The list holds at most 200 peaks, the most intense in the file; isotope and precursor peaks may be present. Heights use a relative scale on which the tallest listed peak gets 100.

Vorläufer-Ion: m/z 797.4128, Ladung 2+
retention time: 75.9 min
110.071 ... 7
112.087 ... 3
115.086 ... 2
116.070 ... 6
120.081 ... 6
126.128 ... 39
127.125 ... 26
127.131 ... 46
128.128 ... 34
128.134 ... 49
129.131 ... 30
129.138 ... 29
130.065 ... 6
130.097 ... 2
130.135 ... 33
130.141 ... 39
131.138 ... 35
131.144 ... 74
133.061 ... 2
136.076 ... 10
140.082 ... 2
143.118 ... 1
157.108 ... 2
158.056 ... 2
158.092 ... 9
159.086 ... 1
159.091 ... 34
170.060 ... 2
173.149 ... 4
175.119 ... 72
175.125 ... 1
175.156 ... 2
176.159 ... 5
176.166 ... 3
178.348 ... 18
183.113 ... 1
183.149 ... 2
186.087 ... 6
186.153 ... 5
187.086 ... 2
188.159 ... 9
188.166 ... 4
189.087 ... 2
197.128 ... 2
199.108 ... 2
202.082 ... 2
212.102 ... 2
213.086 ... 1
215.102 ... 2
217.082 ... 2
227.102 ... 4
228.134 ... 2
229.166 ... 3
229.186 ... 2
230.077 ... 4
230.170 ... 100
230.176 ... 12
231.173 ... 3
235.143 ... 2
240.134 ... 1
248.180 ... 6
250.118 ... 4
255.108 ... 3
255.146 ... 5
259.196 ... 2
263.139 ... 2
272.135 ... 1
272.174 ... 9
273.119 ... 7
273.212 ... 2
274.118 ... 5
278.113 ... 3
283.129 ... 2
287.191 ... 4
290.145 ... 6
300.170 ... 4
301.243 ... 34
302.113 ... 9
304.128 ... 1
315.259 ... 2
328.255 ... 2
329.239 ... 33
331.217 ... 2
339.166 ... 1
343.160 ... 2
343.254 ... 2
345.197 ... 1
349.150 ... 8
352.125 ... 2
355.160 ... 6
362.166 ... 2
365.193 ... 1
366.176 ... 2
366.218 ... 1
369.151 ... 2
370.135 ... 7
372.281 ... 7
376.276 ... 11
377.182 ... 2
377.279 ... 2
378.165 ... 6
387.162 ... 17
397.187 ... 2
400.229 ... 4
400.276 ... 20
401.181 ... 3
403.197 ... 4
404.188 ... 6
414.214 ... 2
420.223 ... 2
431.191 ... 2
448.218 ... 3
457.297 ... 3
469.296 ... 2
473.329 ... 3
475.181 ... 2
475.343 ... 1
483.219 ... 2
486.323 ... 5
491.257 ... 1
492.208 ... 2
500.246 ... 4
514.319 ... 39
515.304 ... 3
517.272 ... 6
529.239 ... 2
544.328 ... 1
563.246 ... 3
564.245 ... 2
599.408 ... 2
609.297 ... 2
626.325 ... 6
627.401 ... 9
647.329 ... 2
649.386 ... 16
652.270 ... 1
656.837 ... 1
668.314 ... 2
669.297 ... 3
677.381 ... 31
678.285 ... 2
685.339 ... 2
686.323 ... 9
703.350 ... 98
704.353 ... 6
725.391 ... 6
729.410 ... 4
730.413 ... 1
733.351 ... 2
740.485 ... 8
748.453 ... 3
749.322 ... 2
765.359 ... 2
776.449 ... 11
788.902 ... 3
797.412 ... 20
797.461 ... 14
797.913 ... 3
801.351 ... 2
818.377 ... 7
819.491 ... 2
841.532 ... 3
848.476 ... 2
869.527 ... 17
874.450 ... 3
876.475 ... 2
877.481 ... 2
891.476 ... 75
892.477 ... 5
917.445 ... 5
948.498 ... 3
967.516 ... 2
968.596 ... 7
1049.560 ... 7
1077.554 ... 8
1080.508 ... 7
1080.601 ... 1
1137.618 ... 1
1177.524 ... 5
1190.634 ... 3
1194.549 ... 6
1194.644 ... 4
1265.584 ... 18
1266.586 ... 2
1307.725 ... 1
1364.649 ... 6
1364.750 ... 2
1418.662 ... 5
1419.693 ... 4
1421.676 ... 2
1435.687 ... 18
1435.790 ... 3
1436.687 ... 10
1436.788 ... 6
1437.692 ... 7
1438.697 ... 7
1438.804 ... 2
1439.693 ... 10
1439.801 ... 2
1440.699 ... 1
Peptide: (+229.16)-VANYVDWINDR 0.99
Modified residues: a TMT 6/10/11-plex tag on the N-terminus | Mass error: -2.5 ppm | Matched intensity: 75% | Bonds covered: 10 of 10 | Neutral mass: 1592.811 Da
Peaks accounted for: 112.09: imm. R-NH3; 126.13: reporter; 127.13: reporter; 127.13: reporter; 128.13: reporter; 128.13: reporter; 129.13: reporter; 129.14: reporter; 130.14: reporter; 130.14: reporter; 131.14: reporter; 131.14: reporter; 136.08: imm. Y; 157.11: y1-H2O+; 158.09: y1-NH3+; 159.09: imm. W; 175.12: y1+; 186.09: internal AN; 202.08: internal ND-CO; 215.10: internal VD; 228.13: internal IN; 230.08: internal ND; 230.17: intact tag; 231.17: intact tag iso1; 235.14: internal YV-CO; 250.12: internal NY-CO; 263.14: internal YV; 272.14: y2-H2O+; 272.17: internal WI-CO; 273.12: y2-NH3+; 274.12: internal DW-CO; 278.11: internal NY; 290.15: y2+; 300.17: internal WI; 301.24: a1+; 302.11: internal DW; 329.24: b1+; 343.16: internal IND; 349.15: internal ANY; 372.28: a2+; 377.18: internal NYV; 378.17: internal YVD; 387.16: y3-NH3+; 400.28: b2+; 401.18: y6-NH3++; 404.19: y3+; 414.21: internal WIN; 448.22: internal ANYV; 486.32: a3+; 492.21: internal NYVD; 500.25: y4-NH3+; 514.32: b3+; 517.27: y4+; 529.24: internal DWIN; 564.25: internal YVDW; 649.39: a4+; 677.38: b4+; 685.34: y5-H2O+; 686.32: y5-NH3+; 703.35: y5+; 704.35: y5+ iso1; 748.45: a5+; 776.45: b5+; 788.90: p-NH3++; 797.41: p++; 797.91: p++ iso1; 801.35: y6-NH3+; 818.38: y6+; 874.45: b6-NH3+; 891.48: b6+; 892.48: b6+ iso1; 917.45: y7+; 1049.56: a7+; 1077.55: b7+; 1080.51: y8+; 1177.52: y9-NH3+; 1190.63: b8+; 1194.55: y9+; 1265.58: y10+; 1266.59: y10+ iso1

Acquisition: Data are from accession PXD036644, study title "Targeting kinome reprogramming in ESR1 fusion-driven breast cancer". Organisms in this study: Homo sapiens and Mus musculus. Sample details: material: patient-derived xenograft tumor; clinical group: ER-positive breast cancer; fraction: 05. Protease for the digest: trypsin. Fragment spectra were generated by HCD and measured on LTQ Orbitrap.